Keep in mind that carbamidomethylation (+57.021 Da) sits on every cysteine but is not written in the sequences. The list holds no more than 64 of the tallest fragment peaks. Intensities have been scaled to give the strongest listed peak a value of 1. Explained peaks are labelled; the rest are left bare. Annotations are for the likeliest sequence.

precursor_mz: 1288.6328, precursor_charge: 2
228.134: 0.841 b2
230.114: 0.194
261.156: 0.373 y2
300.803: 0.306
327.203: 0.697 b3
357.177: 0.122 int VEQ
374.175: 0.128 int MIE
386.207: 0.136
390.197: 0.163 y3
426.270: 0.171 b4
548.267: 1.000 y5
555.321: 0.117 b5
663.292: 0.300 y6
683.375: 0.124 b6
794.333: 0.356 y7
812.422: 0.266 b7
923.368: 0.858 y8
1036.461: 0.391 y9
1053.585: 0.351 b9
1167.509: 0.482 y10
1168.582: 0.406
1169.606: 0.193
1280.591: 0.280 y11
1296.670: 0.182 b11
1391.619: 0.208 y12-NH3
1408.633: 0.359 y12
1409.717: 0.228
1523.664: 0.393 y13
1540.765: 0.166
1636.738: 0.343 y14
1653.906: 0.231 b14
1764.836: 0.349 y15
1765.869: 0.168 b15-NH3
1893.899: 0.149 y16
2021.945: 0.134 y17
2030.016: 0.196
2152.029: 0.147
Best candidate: LNVVEQEKIDQLMIEMDGTENK
Assignment confidence: very high
Modifications: none | Molecular formula: C108H182N28O40S2 | Calculated mass: 2575.2510 Da | Explained intensity: 83% | Order not shown by the fragments: L1-N2, G18-T19, N21-K22

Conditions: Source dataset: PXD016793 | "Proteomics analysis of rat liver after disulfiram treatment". Organism of origin: Rattus norvegicus. Liver homogenized in sodium deoxycholate buffer, reduced/alkylated (TCEP, chloroacetamide), trypsin digested, SDB-RPS StageTip cleanup; nanoLC C18 120 min gradient, Q Exactive HF-X DDA top20 HCD positive mode; MaxQuant LFQ. Recorded for this sample: strain: Sprague-Dawley; material: liver; treatment: none (standard diet alone); dose: 0 mg/kg body weight; medium: standard diet; time: 12 weeks. Cleaved with trypsin. Fragmentation was done with HCD.